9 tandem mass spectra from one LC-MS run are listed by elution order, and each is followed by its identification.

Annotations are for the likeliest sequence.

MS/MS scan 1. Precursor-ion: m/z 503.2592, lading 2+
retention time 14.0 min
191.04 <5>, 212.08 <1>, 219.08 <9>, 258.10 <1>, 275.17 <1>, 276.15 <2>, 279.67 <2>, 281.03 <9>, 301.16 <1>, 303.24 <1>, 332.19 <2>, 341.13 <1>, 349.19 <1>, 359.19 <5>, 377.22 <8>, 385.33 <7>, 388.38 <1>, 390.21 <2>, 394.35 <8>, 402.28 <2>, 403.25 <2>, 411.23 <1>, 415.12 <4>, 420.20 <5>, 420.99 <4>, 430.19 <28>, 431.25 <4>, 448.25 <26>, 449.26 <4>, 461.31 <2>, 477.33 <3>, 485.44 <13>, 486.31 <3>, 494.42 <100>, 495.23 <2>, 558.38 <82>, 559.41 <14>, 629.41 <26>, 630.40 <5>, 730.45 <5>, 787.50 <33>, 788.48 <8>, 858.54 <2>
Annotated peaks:
| m/z | ion |
|---|---|
| 303.24 | y2 +QR |
| 390.21 | y3 +S |
| 461.31 | y4 +A |
| 558.38 | y5 +P |
| 629.41 | y6 +A |
| 730.45 | y7 +T |
| 787.50 | y8 +G |
| 394.35 | y8^2 |
| 219.08 | b2 +FA |
| 377.22 | b4 +GT |
| 448.25 | b5 +A |
| 385.33 | y8-H2O^2 |
| 359.19 | b4-H2O |
| 191.04 | a2 |
| 420.20 | a5 |
| 430.19 | b5-H2O or y9^2 |
| 494.42 | precursor-H2O^2 |
| 449.26 | b5 iso1 |
| 559.41 | y5 iso1 |
| 630.40 | y6 iso1 |
| 788.48 | y8 iso1 |
Candidate: FAGTAPASQR
Estimated probability: 0.99
Modifications: none

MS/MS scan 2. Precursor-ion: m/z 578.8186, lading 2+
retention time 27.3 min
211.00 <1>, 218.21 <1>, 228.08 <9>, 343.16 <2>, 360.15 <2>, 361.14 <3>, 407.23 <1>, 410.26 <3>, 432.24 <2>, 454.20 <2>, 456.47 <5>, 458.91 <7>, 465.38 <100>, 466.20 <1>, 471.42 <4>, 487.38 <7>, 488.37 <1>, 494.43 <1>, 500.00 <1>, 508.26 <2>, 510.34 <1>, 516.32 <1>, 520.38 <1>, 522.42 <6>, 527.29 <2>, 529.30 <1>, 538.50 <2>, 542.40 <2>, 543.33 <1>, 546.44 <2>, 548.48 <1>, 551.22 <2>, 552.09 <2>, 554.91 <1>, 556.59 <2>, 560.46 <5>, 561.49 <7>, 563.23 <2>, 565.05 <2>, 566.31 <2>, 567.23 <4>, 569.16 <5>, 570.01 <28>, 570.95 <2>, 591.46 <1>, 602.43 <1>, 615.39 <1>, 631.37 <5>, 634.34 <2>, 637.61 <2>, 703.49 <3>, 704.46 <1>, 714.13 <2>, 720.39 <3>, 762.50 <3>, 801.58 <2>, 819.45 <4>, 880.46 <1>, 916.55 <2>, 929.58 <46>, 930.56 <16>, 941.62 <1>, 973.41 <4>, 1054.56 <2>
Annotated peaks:
| m/z | ion |
|---|---|
| 703.49 | y6 |
| 929.58 | y8 +PE |
| 465.38 | y8^2 |
| 522.42 | y9^2 +N |
| 228.08 | b2 +IN |
| 454.20 | b4 +PE |
| 471.42 | y4-NH3 |
| 570.01 | precursor-H2O^2 |
| 704.46 | y6 iso1 |
| 930.56 | y8 iso1 |
Candidate: INPETNTLVR
Estimated probability: 0.95
Modifications: none

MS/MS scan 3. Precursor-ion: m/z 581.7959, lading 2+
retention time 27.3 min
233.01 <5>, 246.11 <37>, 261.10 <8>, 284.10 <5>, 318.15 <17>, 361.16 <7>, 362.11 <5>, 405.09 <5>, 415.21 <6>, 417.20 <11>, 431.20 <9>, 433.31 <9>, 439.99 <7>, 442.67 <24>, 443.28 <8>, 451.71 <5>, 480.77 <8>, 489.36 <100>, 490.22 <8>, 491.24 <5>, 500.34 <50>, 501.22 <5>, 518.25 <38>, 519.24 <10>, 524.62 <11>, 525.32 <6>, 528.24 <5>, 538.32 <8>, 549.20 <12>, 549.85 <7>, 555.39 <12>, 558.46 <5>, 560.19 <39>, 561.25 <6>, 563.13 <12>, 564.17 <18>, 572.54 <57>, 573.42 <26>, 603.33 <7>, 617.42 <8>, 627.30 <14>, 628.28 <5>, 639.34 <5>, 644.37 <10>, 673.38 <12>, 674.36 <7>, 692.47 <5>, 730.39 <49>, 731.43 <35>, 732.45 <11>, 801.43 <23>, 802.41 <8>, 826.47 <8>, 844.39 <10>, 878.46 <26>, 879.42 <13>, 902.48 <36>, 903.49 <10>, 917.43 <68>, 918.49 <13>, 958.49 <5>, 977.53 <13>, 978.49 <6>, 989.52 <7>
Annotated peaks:
| m/z | ion |
|---|---|
| 246.11 | y2 +AR |
| 361.16 | y3 +D |
| 489.36 | y4 +Q |
| 560.19 | y5 +A |
| 673.38 | y6 +L |
| 730.39 | y7 +G |
| 801.43 | y8 +A |
| 902.48 | y9 +T |
| 451.71 | y9^2 |
| 500.34 | y10^2 +P |
| 261.10 | b2 +YP |
| 433.31 | b4 +TA |
| 603.33 | b6 +GL |
| 674.36 | b7 +A |
| 917.43 | b9 +QD |
| 415.21 | b4-H2O |
| 572.54 | precursor-H2O^2 |
| 561.25 | y5 iso1 |
| 903.49 | y9 iso1 |
| 918.49 | b9 iso1 |
Candidate: YPTAGLAQDAR
Estimated probability: 0.99
Modifications: none

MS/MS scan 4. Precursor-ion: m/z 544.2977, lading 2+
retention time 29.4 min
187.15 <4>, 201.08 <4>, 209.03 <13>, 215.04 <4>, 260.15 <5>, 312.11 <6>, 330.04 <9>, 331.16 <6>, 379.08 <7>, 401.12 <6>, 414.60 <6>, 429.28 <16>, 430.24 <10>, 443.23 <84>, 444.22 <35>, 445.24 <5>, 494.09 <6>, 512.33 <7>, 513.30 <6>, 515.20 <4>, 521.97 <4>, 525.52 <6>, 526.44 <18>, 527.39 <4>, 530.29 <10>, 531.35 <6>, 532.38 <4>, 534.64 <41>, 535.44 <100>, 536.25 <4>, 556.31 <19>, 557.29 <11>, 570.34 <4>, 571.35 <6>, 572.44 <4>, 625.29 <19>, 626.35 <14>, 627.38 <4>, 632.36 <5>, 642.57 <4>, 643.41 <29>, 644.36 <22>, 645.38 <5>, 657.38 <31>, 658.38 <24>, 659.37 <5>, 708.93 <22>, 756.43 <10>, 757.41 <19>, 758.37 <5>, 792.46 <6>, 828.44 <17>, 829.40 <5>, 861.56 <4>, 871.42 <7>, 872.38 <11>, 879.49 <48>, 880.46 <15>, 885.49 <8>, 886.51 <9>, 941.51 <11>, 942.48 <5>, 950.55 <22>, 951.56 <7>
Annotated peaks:
| m/z | ion |
|---|---|
| 260.15 | y2 +LK |
| 792.46 | y7 |
| 879.49 | y8 +S |
| 950.55 | y9 +A |
| 209.03 | b2 +HA |
| 757.41 | b7 |
| 828.44 | b8 +A |
| 941.51 | b9 +L |
| 861.56 | y8-H2O |
| 535.44 | precursor-H2O^2 |
| 758.37 | b7 iso1 |
| 829.40 | b8 iso1 |
| 880.46 | y8 iso1 |
| 942.48 | b9 iso1 |
| 951.56 | y9 iso1 |
Candidate: HASNSFLALK
Estimated probability: 0.98
Modifications: none

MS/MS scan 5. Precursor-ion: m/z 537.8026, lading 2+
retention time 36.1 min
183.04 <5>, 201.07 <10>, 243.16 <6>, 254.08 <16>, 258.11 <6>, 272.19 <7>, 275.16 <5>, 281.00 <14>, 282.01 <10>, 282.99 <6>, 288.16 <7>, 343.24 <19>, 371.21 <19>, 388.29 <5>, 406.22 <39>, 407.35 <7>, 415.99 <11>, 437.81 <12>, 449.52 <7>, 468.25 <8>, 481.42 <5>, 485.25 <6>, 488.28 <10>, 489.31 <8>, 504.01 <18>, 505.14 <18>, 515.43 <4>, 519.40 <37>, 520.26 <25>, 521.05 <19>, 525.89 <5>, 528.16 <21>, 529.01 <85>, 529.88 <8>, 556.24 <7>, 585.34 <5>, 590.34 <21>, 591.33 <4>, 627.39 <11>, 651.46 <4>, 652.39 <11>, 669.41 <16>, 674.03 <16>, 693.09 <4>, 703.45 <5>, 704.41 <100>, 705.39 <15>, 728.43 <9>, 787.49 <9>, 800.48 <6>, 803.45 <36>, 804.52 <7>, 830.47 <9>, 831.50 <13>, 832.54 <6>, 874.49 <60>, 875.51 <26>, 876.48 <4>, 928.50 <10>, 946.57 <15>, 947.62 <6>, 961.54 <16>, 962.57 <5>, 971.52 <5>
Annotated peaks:
| m/z | ion |
|---|---|
| 275.16 | y2 +QK |
| 406.22 | y3 +M |
| 519.40 | y4 +I |
| 590.34 | y5 +A |
| 704.41 | y6 +N |
| 803.45 | y7 +V |
| 874.49 | y8 +A |
| 437.81 | y8^2 |
| 961.54 | y9 +S |
| 481.42 | y9^2 |
| 201.07 | b2 +LS |
| 272.19 | b3 +A |
| 371.21 | b4 +V |
| 485.25 | b5 +N |
| 556.24 | b6 +A |
| 669.41 | b7 +I |
| 800.48 | b8 +M |
| 928.50 | b9 +Q |
| 258.11 | y2-NH3 |
| 388.29 | y3-H2O |
| 183.04 | b2-H2O |
| 254.08 | b3-H2O |
| 468.25 | b5-NH3 |
| 651.46 | b7-H2O |
| 652.39 | b7-NH3 |
| 343.24 | a4 |
| 529.01 | precursor-H2O^2 |
| 407.35 | y3 iso1 |
| 591.33 | y5 iso1 |
| 705.39 | y6 iso1 |
| 804.52 | y7 iso1 |
| 875.51 | y8 iso1 |
| 962.57 | y9 iso1 |
Candidate: LSAVNAIMQK
Estimated probability: 0.99
Modifications: none

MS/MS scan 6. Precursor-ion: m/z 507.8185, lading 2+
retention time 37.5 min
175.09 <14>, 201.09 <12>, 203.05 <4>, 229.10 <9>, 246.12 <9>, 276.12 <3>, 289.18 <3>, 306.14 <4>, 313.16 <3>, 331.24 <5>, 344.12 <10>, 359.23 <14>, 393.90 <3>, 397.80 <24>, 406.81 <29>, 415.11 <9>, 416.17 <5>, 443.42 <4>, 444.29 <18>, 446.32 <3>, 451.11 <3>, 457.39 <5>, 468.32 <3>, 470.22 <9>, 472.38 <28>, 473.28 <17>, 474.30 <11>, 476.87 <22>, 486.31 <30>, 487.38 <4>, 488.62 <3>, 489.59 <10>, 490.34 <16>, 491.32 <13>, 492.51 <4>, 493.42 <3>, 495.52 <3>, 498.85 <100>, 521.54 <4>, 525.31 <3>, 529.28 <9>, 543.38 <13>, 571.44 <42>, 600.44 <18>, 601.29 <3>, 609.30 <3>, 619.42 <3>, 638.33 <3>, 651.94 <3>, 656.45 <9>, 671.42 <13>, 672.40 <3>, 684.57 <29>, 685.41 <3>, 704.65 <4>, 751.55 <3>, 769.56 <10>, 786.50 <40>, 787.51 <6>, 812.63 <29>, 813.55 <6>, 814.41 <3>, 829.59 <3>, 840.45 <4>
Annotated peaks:
| m/z | ion |
|---|---|
| 246.12 | y2 +AR |
| 359.23 | y3 +L |
| 472.38 | y4 +I |
| 571.44 | y5 +V |
| 684.57 | y6 +I |
| 812.63 | y7 +Q |
| 406.81 | y7^2 |
| 457.39 | y8^2 +T |
| 331.24 | b3 +TTQ |
| 444.29 | b4 +I |
| 543.38 | b5 +V |
| 656.45 | b6 +I |
| 769.56 | b7 +L |
| 229.10 | y2-NH3 |
| 313.16 | b3-H2O |
| 525.31 | b5-H2O |
| 751.55 | b7-H2O |
| 175.09 | y1 or a2 |
| 498.85 | precursor-H2O^2 |
| 685.41 | y6 iso1 |
| 813.55 | y7 iso1 |
Candidate: TTQIVILAR
Estimated probability: 0.99
Modifications: none

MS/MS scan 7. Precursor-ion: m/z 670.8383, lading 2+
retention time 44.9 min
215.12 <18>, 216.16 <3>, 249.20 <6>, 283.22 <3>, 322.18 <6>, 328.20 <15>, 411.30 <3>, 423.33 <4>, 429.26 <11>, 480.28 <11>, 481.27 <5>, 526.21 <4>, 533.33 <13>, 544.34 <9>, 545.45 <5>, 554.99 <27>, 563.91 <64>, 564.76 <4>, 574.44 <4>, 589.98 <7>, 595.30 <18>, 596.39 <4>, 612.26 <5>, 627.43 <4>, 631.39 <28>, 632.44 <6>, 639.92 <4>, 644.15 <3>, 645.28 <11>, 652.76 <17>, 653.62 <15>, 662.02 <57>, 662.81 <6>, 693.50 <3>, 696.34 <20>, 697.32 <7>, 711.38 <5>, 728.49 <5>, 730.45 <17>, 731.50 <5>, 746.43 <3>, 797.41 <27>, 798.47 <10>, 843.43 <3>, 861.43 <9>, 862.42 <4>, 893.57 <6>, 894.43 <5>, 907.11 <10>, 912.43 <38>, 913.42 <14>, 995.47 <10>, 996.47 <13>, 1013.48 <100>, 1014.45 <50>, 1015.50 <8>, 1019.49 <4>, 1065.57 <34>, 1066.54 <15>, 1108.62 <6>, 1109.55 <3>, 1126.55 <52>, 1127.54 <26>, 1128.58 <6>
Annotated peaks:
| m/z | ion |
|---|---|
| 322.18 | y2 +FR |
| 423.33 | y3 +T |
| 480.28 | y4 +G |
| 595.30 | y5 +D |
| 696.34 | y6 +T |
| 797.41 | y7 +T |
| 912.43 | y8 +D |
| 1013.48 | y9 +T |
| 1126.55 | y10 +I |
| 563.91 | y10^2 |
| 215.12 | b2 +TL |
| 328.20 | b3 +I |
| 429.26 | b4 +T |
| 544.34 | b5 +D |
| 645.28 | b6 +T |
| 746.43 | b7 +T |
| 861.43 | b8 +D |
| 1019.49 | b10 +GT |
| 995.47 | y9-H2O |
| 996.47 | y9-NH3 |
| 1108.62 | y10-H2O |
| 554.99 | y10-H2O^2 |
| 411.30 | b4-H2O |
| 526.21 | b5-H2O |
| 627.43 | b6-H2O |
| 728.49 | b7-H2O |
| 843.43 | b8-H2O |
| 662.02 | precursor-H2O^2 |
| 596.39 | y5 iso1 |
| 697.32 | y6 iso1 |
| 798.47 | y7 iso1 |
| 862.42 | b8 iso1 |
| 913.42 | y8 iso1 |
| 1014.45 | y9 iso1 |
| 1127.54 | y10 iso1 |
Candidate: TLITDTTDGTFR
Estimated probability: 0.99
Modifications: none

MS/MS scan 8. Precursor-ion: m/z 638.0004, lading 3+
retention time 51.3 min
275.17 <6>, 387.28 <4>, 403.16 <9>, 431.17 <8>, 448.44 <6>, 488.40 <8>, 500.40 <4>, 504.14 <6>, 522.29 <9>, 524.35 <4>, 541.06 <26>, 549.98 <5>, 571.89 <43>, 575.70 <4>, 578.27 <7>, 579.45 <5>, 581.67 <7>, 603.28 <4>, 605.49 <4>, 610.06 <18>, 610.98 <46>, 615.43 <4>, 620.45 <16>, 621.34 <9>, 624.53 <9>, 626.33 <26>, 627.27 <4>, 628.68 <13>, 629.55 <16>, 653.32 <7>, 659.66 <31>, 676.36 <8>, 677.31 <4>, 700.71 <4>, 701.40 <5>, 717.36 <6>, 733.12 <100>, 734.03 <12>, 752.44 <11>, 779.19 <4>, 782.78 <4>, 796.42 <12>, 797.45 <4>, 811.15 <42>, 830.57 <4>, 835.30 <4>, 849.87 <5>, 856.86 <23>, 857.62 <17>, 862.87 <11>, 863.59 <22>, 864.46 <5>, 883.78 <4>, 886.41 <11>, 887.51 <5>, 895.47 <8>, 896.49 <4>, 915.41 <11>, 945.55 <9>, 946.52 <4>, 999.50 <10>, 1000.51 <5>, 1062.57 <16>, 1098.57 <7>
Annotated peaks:
| m/z | ion |
|---|---|
| 504.14 | y4 |
| 796.42 | y6 +YE |
| 895.47 | y7 +V |
| 610.06 | y10^2 +PLI |
| 659.66 | y11^2 +V |
| 733.12 | y12^2 +M(ox) |
| 522.29 | y13^3 +V |
| 811.15 | y14^2 +G |
| 541.06 | y14^3 |
| 431.17 | b4-NH3 |
| 578.27 | b5-NH3 |
| 676.36 | b6-H2O |
| 886.41 | b8-H2O |
| 999.50 | b9-H2O |
| 1098.57 | b10-H2O |
| 797.45 | y6 iso1 |
| 887.51 | b8-H2O iso1 |
| 896.49 | y7 iso1 |
| 1000.51 | b9-H2O iso1 |
Candidate: QYGVM(ox)VPLIVYENDKK
Estimated probability: 0.99
Modifications: oxidation on M5

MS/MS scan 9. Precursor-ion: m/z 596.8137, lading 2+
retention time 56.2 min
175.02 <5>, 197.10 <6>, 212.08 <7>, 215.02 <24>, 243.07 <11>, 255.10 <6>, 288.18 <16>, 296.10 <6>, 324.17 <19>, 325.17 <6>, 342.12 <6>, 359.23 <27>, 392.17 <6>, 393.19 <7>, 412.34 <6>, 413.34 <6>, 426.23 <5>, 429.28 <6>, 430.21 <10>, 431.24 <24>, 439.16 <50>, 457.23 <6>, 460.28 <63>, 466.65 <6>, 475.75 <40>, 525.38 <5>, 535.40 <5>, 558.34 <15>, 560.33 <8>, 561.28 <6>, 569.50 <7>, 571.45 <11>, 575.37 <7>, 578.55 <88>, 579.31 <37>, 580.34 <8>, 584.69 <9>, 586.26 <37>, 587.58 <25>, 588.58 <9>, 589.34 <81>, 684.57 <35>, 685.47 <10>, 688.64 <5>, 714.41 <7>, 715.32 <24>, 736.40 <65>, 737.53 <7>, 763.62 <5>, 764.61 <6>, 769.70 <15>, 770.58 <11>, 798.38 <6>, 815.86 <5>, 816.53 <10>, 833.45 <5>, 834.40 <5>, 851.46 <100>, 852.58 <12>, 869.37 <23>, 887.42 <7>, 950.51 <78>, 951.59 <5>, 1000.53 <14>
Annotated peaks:
| m/z | ion |
|---|---|
| 175.02 | y1 +R |
| 288.18 | y2 +L |
| 359.23 | y3 +A |
| 460.28 | y4 +T |
| 589.34 | y5 +E |
| 736.40 | y6 +F |
| 851.46 | y7 +D |
| 426.23 | y7^2 |
| 950.51 | y8 +V |
| 475.75 | y8^2 |
| 243.07 | b2 +EI |
| 457.23 | b4 +VD |
| 833.45 | y7-H2O |
| 324.17 | b3-H2O |
| 439.16 | b4-H2O |
| 586.26 | b5-H2O |
| 715.32 | b6-H2O |
| 887.42 | b8-H2O |
| 1000.53 | b9-H2O |
| 215.02 | a2 |
| 429.28 | a4 |
| 737.53 | y6 iso1 |
| 852.58 | y7 iso1 |
| 951.59 | y8 iso1 |
Candidate: EIVDFETALR
Estimated probability: 0.99
Modifications: none

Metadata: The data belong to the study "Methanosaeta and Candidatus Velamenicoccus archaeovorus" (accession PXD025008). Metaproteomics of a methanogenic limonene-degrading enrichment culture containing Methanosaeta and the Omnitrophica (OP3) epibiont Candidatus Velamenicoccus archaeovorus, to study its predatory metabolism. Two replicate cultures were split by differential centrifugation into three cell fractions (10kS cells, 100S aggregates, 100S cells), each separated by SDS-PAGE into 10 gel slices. Experimental condition: run type: fraction series; organism: Methanosaeta and Candidatus Velamenicoccus archaeovorus (enrichment culture); material: cells; medium: methanogenic medium with limonene as carbon source; extract: 10 000 S pellet (10kS cells); fraction: gel slice 02. The proteins were cleaved with trypsin. Recorded with CID fragmentation (instrument: LTQ Orbitrap Velos). The fragment scans are low resolution (about ±0.5 m/z).